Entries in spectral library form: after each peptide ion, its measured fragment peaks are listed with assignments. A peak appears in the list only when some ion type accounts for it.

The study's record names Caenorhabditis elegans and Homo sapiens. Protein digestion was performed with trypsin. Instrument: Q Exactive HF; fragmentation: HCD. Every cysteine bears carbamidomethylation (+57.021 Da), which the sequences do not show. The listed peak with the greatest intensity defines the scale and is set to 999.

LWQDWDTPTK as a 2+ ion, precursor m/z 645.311
101.071 679 imm Q
129.103 538 y1-H2O
130.087 418 y1-NH3
147.113 813 y1
159.092 805 imm W
272.176 999 a2
300.171 507 b2
345.214 476 y3
446.262 244 y4
747.367 154 y6
862.398 233 y7
973.432 172 y8-NH3
Match probability: 0.99

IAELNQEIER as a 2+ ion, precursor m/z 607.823
84.045 45 imm E-H2O
86.097 999 imm L/I
101.071 38 imm Q
102.055 77 imm E
157.134 307 a2
175.119 196 y1
185.129 397 b2
304.161 77 y2
314.172 165 b3
417.246 72 y3
546.291 78 y4
674.349 105 y5
771.366 39 y6-NH3
788.391 240 y6
901.477 200 y7
1030.517 217 y8
1101.559 187 y9
Match probability: 0.99

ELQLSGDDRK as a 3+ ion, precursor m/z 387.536
84.045 211 imm E-H2O
84.081 182 imm K-NH3
86.097 999 imm L/I
101.072 149 imm Q
102.056 177 a1
129.103 353 y1-H2O
130.087 196 y1-NH3
147.113 429 y1
215.140 173 a2
225.123 87 b2-H2O
240.134 55 internal LSG-H2O
243.134 108 b2
258.145 133 internal LSG
295.648 78 y5++
303.215 61 y2
339.159 109 y6++
353.183 41 b3-H2O
418.242 94 y3
450.732 47 y8-H2O++
451.223 89 y8-NH3++
590.291 69 y5
677.317 118 y6
Match probability: 0.99

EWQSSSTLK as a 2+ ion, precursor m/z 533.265
74.061 115 imm T
84.045 388 imm E-H2O
84.081 387 imm K-NH3
86.097 818 imm L/I
101.072 901 imm Q
102.056 260 a1
129.102 836 y1-H2O
130.087 442 y1-NH3
147.113 999 y1
159.092 311 imm W
260.197 363 y2
288.133 339 a2
298.118 502 b2-H2O
366.699 147 y7-H2O++
448.275 132 y4
535.308 230 y5
622.341 636 y6
732.382 115 y7-H2O
733.375 373 y7-NH3
750.401 282 y7
Match probability: 0.99

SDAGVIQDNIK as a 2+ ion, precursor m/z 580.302
84.045 181 imm Q-NH3
84.081 310 imm K-NH3
86.097 901 imm L/I
101.071 162 imm Q
129.066 162 internal AG
129.102 640 y1-H2O
130.087 352 y1-NH3
147.113 728 y1
159.076 136 internal DA-CO
175.072 385 a2
187.072 145 internal DA
200.139 186 internal NI-CO
203.067 999 b2
214.155 525 internal IQ-CO
228.135 250 internal NI
230.077 116 internal DN
242.150 195 internal IQ
244.093 180 internal QD
260.197 207 y2
274.103 250 b3
313.114 269 b4-H2O
331.125 495 b4
343.164 120 internal DNI
374.241 251 y3
402.198 220 a5
430.193 125 b5
471.217 170 internal IQDN
489.269 276 y4
600.303 175 y5-NH3
617.328 353 y5
730.412 882 y6
886.500 289 y8
957.540 132 y9
Match probability: 0.99